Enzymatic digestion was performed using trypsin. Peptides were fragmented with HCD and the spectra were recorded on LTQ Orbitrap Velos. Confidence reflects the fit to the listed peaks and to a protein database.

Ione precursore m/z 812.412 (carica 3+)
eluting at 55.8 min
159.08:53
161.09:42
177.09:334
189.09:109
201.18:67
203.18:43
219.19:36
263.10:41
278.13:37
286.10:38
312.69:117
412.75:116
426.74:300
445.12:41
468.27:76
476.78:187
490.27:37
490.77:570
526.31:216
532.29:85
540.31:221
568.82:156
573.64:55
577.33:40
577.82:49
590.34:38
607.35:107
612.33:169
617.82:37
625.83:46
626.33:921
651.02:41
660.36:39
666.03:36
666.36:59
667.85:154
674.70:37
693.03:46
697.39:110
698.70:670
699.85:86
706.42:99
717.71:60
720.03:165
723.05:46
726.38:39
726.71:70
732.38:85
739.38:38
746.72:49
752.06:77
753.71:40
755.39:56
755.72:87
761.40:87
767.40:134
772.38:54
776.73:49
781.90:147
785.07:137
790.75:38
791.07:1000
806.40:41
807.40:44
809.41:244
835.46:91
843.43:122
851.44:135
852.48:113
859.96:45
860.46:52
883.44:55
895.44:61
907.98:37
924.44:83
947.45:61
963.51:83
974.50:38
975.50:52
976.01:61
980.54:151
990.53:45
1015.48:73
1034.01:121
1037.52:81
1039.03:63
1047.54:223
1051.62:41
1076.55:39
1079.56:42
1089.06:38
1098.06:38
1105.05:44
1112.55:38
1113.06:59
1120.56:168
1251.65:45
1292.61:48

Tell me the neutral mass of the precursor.
That works out to 2434.214 Da: (m/z − 1.00728) × 3.

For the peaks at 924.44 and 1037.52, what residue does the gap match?
Difference 113.08, in line with leucine or isoleucine (L/I) (residue mass 113.08).

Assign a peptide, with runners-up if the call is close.
(itraq8)-YRVEQVGDM(ox)IDRLFDTSA (prob. 99%)

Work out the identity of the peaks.
159.08 is y2-H2O; 177.09 is y2; 278.13 is y3; 312.69 is b2(2+); 426.74 is b4(2+); 468.27 is b1; 490.77 is b5(2+); 532.29 is internal-DRLF; 540.31 is b6(2+); 568.82 is b7(2+); 607.35 is b2-NH3; 617.82 is b8-NH3(2+); 626.33 is b8(2+); 699.85 is b9(2+); 706.42 is b3-NH3; 791.07 is precursor-CH4SO(3+); 806.40 is precursor-H2O(3+); 809.41 is y7; 835.46 is b4-NH3; 852.48 is b4; 883.44 is b12-NH3(2+); 924.44 is y8; 963.51 is b5-NH3; 980.54 is b5; 1037.52 is y9; 1120.56 is y10-CH4SO; 1251.65 is b8; 1292.61 is y12-CH4SO

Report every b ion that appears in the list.
b1, b2, b4, b5, b6, b7, b8 and b9.

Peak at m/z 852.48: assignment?
The ion observed at m/z 852.48 is b4. It represents the first 4 residues (YRVE), charge 1+.

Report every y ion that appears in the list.
y2, y3, y7, y8 and y9.

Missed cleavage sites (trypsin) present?
The chain stayed uncut after R2 and R12, which makes 2.